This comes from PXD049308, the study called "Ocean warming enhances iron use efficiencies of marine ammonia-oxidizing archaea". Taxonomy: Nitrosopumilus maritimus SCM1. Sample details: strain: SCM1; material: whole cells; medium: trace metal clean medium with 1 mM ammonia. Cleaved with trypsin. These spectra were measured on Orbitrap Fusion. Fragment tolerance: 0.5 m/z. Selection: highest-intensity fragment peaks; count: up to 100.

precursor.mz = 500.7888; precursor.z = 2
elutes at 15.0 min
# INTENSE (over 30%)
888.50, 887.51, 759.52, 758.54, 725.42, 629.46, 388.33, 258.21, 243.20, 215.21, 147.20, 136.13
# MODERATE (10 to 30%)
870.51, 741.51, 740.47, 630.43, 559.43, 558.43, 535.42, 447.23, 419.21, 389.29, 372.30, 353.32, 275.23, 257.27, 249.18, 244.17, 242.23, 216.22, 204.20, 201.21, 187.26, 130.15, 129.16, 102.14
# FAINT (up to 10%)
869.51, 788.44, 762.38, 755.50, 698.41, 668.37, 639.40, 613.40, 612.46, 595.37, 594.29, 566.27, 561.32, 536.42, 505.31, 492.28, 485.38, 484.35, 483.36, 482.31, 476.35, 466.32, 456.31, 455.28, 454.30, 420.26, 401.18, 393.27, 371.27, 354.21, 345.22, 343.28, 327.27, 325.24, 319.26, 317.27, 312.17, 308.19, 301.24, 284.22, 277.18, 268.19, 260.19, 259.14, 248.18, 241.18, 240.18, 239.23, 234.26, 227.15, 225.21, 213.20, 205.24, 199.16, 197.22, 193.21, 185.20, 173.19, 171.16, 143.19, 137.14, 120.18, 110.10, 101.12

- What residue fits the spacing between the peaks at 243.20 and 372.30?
  Observed 129.10, residue mass 129.04, matched to glutamate (E).

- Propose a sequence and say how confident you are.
    LEEAGILQK [very strong]

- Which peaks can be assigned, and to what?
  y(1)-H2O = 129.16, y(1) = 147.20, a(2) = 215.21, b(2)-H2O = 225.21, b(2) = 243.20, y(2)-H2O = 257.27, y(2)-NH3 = 258.21, y(2) = 275.23, y(3)-NH3 = 371.27, b(3) = 372.30, y(3) = 388.33, y(3) iso1 = 389.29, b(5)-H2O = 482.31, y(4)-NH3 = 484.35, y(5) = 558.43, y(5) iso1 = 559.43, b(6)-H2O = 595.37, y(6)-NH3 = 612.46, b(6) = 613.40, y(6) = 629.46, y(6) iso1 = 630.43, y(7)-H2O = 740.47, y(7) = 758.54, y(7) iso1 = 759.52, y(8)-H2O = 869.51, y(8)-NH3 = 870.51, y(8) = 887.51

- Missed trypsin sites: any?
  Count: 0.

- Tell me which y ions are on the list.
  y1, y2, y3, y5, y6, y7 and y8.

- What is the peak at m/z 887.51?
  The identity of the m/z 887.51 peak is y(8): the last 8 residues (EEAGILQK), charge 1+.